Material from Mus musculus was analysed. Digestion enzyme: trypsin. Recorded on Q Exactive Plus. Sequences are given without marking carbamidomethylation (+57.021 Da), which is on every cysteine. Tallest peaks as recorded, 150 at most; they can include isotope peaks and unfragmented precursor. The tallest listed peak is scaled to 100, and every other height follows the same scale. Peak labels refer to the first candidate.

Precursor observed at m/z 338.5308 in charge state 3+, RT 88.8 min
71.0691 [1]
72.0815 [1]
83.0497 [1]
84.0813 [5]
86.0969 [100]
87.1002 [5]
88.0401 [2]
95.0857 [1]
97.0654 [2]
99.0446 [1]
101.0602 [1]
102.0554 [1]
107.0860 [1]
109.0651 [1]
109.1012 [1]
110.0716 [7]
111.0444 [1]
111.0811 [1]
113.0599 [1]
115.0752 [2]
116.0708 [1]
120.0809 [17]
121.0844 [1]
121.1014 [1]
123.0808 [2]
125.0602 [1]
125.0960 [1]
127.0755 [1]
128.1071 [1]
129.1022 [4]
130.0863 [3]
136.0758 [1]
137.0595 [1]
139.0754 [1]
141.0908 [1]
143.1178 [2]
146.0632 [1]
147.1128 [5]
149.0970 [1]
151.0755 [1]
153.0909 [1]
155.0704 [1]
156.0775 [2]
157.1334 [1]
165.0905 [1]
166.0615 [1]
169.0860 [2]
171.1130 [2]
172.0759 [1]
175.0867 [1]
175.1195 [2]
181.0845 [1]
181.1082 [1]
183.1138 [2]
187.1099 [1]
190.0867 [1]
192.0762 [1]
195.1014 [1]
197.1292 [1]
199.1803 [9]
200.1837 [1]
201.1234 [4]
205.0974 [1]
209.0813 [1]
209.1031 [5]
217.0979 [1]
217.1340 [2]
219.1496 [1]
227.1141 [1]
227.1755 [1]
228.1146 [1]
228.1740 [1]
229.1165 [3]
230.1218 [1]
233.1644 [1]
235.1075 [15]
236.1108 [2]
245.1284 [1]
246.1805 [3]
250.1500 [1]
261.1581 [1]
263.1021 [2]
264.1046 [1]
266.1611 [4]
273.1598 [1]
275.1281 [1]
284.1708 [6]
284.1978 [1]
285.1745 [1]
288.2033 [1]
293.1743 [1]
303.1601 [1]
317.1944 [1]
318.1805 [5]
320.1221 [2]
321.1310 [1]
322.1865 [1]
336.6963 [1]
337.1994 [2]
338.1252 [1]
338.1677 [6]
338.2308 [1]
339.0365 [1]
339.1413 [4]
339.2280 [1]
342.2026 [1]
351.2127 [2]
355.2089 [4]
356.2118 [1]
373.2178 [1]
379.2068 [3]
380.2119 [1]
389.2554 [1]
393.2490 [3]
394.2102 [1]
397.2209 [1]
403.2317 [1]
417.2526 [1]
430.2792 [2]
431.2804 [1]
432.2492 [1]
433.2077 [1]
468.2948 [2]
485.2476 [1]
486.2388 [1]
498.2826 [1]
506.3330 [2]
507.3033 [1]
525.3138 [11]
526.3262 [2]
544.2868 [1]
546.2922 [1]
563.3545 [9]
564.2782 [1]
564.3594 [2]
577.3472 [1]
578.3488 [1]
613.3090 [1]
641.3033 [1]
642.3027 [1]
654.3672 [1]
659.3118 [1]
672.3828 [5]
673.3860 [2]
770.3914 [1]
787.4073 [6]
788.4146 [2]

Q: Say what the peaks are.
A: 147.1128 is y1 +K; 284.1708 is y2 +H; 355.2089 is y3 +A; 468.2948 is y4 +L; 525.3138 is y5 +G; 672.3828 is y6 +F; 336.6963 is y6++; 787.4073 is y7 +D; 394.2102 is y7++; 227.1755 is b2 +II; 342.2026 is b3 +D; 546.2922 is b5 +FG; 129.1022 is y1-H2O; 130.0863 is y1-NH3; 266.1611 is y2-H2O; 337.1994 is y3-H2O; 199.1803 is a2; 143.1178 is int(GL-CO); 171.1130 is int(GL); 181.1082 is int(AH-CO); 201.1234 is int(ID-CO); 205.0974 is int(FG); 209.1031 is int(AH); 229.1165 is int(ID); 235.1075 is int(DF-CO); 263.1021 is int(DF); 318.1805 is int(FGL); 320.1221 is int(DFG); 322.1865 is int(LAH); 379.2068 is int(GLAH); 433.2077 is int(IDFG); 84.0813 is imm. K-NH3; 86.0969 is imm. L/I; 88.0401 is imm. D; 110.0716 is imm. H; 120.0809 is imm. F; 87.1002 is imm. L/I isotope; 121.0844 is imm. F isotope; 200.1837 is a2 isotope; 230.1218 is int(ID) isotope; 236.1108 is int(DF-CO) isotope; 264.1046 is int(DF) isotope; 285.1745 is y2 isotope; 356.2118 is y3 isotope; 380.2119 is int(GLAH) isotope; 673.3860 is y6 isotope; 788.4146 is y7 isotope

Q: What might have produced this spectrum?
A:
- IIDFGLAHK (confidence 0.99)

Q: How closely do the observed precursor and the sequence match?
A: That is an error of 0.0 ppm, since the calculated m/z is 338.5308.

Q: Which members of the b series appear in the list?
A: b2, b3 and b5.

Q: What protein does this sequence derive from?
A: Death-associated protein kinase 1 (Dapk1, Q80YE7), residues 159 to 167.